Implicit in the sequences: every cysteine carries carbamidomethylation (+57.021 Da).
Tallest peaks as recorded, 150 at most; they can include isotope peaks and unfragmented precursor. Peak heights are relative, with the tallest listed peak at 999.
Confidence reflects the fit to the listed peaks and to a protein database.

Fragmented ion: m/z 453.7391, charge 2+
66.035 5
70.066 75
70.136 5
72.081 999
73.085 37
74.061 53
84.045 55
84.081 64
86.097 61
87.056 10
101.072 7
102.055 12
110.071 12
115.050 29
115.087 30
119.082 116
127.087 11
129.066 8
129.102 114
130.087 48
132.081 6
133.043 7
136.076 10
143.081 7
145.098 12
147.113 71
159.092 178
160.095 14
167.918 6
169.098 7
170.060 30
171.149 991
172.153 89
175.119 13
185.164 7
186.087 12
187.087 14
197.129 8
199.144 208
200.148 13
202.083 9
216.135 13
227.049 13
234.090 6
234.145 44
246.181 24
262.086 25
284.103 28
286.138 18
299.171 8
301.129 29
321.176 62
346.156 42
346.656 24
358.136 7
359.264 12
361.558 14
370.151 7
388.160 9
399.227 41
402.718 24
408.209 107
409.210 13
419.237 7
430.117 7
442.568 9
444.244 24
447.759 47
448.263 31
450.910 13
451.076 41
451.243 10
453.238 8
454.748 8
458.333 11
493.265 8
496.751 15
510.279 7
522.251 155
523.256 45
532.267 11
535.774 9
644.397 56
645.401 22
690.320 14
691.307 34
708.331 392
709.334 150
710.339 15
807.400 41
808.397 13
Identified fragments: Imm-V = 72.08, Imm-V isotope = 73.09, Imm-K-NH3 = 84.08, Imm-N = 87.06, y1-H2O = 129.10, y1-NH3 = 130.09, y1 = 147.11, Imm-W = 159.09, Imm-W isotope = 160.10, a2 = 171.15, a2 isotope = 172.15, b2 = 199.14, b2 isotope = 200.15, int(NS) = 202.08, y2-H2O = 216.14, y2 = 234.15, int(WN) = 301.13, y3 = 321.18, y6-NH3²⁺ = 346.16, y6-NH3²⁺ isotope = 346.66, int(WNS-H2O) = 370.15, int(WNS) = 388.16, y4 = 408.21, y4 isotope = 409.21, y5 = 522.25, y5 isotope = 523.26, y6-H2O = 690.32, y6-NH3 = 691.31, y6 = 708.33, y6 isotope = 709.33, y6 2nd isotope = 710.34, y7 = 807.40, y7 isotope = 808.40
Suggested sequence: VVWNSSSK (confidence 99%)
Mods: none
Elemental formula: C40H63N11O13
Calculated monoisotopic mass: 905.4607 Da
Precursor error: +3.3 ppm
Intensity explained: 77%
Observed mass: 905.464 Da
Residues the ladder does not order: none

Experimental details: Sample organism: Homo sapiens. Proteins were proteolysed with trypsin. Peptides were fragmented with HCD.